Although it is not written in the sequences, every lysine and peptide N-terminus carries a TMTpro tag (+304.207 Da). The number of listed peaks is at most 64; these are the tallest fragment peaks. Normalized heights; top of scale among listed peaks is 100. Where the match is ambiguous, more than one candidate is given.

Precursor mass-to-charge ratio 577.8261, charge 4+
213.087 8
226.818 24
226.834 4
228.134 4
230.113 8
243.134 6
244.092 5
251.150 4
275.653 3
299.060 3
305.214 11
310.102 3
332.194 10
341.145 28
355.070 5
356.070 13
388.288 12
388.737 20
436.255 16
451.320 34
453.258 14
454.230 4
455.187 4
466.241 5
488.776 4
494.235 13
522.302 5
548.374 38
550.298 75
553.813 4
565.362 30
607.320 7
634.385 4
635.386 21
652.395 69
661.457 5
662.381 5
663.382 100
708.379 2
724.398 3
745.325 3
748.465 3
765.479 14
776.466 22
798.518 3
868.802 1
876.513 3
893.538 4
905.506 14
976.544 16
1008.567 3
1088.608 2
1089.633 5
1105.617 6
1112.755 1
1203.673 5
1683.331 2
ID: MNLLEALNPDQISNK - near certain
Modifications: only the fixed ones
Calculated monoisotopic mass: 2307.2754 Da
Mass error: -0.0 ppm
Bond coverage: 14 of 14
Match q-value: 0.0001
Organism: Bdellovibrio bacteriovorus
Order taken from the database: none
Identified fragments:
b3 663.382
b2 550.298
y3 652.395
y1 451.320
y2 565.362
int. PDQ 341.145
b4 776.466
a3 635.386
b6 976.544
b1 436.255
y4 765.479
b5 905.506
cleaved tag 305.214
int. PD 213.087
y7 1105.617
int. LE 243.134
b8 1203.673
b7 1089.633
int. DQ 244.092
a2 522.302
int. NL 228.134
y3-H2O 634.385
int. NPDQ 455.187
int. PDQI 454.230
y5 893.538
y5-NH3 876.513
y6 1008.567

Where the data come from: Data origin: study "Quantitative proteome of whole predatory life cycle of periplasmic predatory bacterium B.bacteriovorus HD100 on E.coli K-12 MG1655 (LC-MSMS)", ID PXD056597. The sample was obtained from Bdellovibrio bacteriovorus HD100. Sample details: strain: HD100 and K-12 MG1655; material: cell pellet; genotype: wild type; medium: Ca/HEPES buffer. Enzyme: trypsin. The instrument was Orbitrap Fusion Lumos.